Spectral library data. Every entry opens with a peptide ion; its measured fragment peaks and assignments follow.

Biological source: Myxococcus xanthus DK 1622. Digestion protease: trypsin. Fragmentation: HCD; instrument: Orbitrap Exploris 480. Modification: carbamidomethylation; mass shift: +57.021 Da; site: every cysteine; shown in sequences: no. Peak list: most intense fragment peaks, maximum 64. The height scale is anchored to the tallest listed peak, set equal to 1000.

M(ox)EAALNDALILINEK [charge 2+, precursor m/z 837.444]
- <p m="256.094" h="152"/>
- <p m="259.075" h="175"/> [b2-H2O]
- <p m="277.085" h="766"/> [b2]
- <p m="284.124" h="192"/> [b3-CH4SO]
- <p m="314.170" h="173"/>
- <p m="348.122" h="715"/> [b3]
- <p m="355.162" h="133"/> [b4-CH4SO]
- <p m="358.208" h="108"/>
- <p m="359.169" h="123"/>
- <p m="390.202" h="441"/> [y3]
- <p m="419.161" h="365"/> [b4]
- <p m="451.273" h="119"/>
- <p m="503.284" h="326"/> [y4]
- <p m="527.270" h="193"/>
- <p m="556.280" h="119"/>
- <p m="575.305" h="124"/>
- <p m="597.295" h="199"/>
- <p m="606.299" h="197"/>
- <p m="616.366" h="458"/> [y5]
- <p m="640.341" h="142"/>
- <p m="725.454" h="122"/>
- <p m="729.450" h="227"/> [y6]
- <p m="731.369" h="107"/>
- <p m="743.949" h="179"/>
- <p m="758.411" h="113"/>
- <p m="780.448" h="131"/>
- <p m="780.958" h="211"/>
- <p m="805.447" h="177"/> [precursor-CH4SO++]
- <p m="819.431" h="145"/>
- <p m="820.408" h="172"/>
- <p m="824.478" h="155"/>
- <p m="832.423" h="108"/>
- <p m="894.522" h="128"/>
- <p m="913.574" h="222"/> [y8]
- <p m="918.031" h="145"/>
- <p m="932.486" h="199"/>
- <p m="934.490" h="146"/>
- <p m="945.455" h="118"/>
- <p m="952.031" h="261"/>
- <p m="952.525" h="437"/>
- <p m="973.493" h="125"/>
- <p m="1002.020" h="190"/>
- <p m="1009.543" h="261"/>
- <p m="1010.032" h="411"/>
- <p m="1010.539" h="1000"/>
- <p m="1013.537" h="144"/>
- <p m="1028.593" h="330"/> [y9]
- <p m="1045.561" h="129"/>
- <p m="1046.574" h="202"/>
- <p m="1066.580" h="128"/>
- <p m="1067.575" h="174"/>
- <p m="1110.538" h="148"/>
- <p m="1111.563" h="134"/>
- <p m="1142.646" h="593"/> [y10]
- <p m="1147.633" h="612"/>
- <p m="1163.647" h="250"/>
- <p m="1194.578" h="148"/>
- <p m="1203.657" h="128"/>
- <p m="1216.566" h="111"/>
- <p m="1255.715" h="410"/> [y11]
- <p m="1256.738" h="267"/>
- <p m="1326.763" h="586"/> [y12]
- <p m="1397.804" h="326"/> [y13]
- <p m="1486.883" h="196"/>
ID confidence: 99%

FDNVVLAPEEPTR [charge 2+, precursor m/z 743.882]
- <p m="263.103" h="114"/> [b2]
- <p m="313.189" h="80"/> [int. NVV]
- <p m="329.146" h="102"/> [int. DNV]
- <p m="341.180" h="61"/>
- <p m="358.209" h="74"/>
- <p m="359.134" h="24"/> [b3-H2O]
- <p m="373.219" h="69"/> [y3]
- <p m="377.145" h="434"/> [b3]
- <p m="383.190" h="30"/>
- <p m="411.186" h="51"/>
- <p m="413.183" h="26"/>
- <p m="423.197" h="34"/>
- <p m="428.213" h="65"/> [int. DNVV]
- <p m="430.207" h="25"/>
- <p m="431.193" h="100"/>
- <p m="448.221" h="263"/> [a4]
- <p m="458.201" h="36"/> [b4-H2O]
- <p m="476.213" h="312"/> [b4]
- <p m="502.264" h="95"/> [y4]
- <p m="530.266" h="82"/>
- <p m="538.223" h="61"/>
- <p m="547.280" h="58"/>
- <p m="558.257" h="48"/> [b5-NH3]
- <p m="575.284" h="115"/> [b5]
- <p m="595.306" h="26"/>
- <p m="615.316" h="26"/>
- <p m="635.325" h="27"/>
- <p m="643.328" h="55"/>
- <p m="660.345" h="36"/>
- <p m="671.341" h="32"/> [b6-NH3]
- <p m="688.373" h="62"/> [b6]
- <p m="702.341" h="25"/>
- <p m="702.653" h="30"/>
- <p m="708.338" h="526"/>
- <p m="708.671" h="359"/>
- <p m="709.002" h="157"/>
- <p m="709.874" h="43"/>
- <p m="711.326" h="32"/> [y6-NH3]
- <p m="714.388" h="33"/>
- <p m="724.826" h="27"/>
- <p m="725.351" h="60"/>
- <p m="726.357" h="62"/>
- <p m="728.358" h="901"/> [y6]
- <p m="733.337" h="30"/>
- <p m="733.843" h="32"/>
- <p m="734.363" h="50"/>
- <p m="759.399" h="44"/> [b7]
- <p m="782.373" h="24"/> [y7-NH3]
- <p m="793.400" h="111"/>
- <p m="793.890" h="84"/>
- <p m="799.211" h="31"/>
- <p m="799.396" h="699"/> [y7]
- <p m="833.860" h="49"/>
- <p m="834.371" h="81"/>
- <p m="847.416" h="24"/>
- <p m="869.417" h="24"/>
- <p m="869.890" h="32"/>
- <p m="883.395" h="49"/>
- <p m="891.909" h="33"/>
- <p m="912.479" h="1000"/> [y8]
- <p m="917.905" h="33"/>
- <p m="993.466" h="99"/>
- <p m="1011.547" h="795"/> [y9]
- <p m="1110.622" h="89"/> [y10]
ID confidence: 99%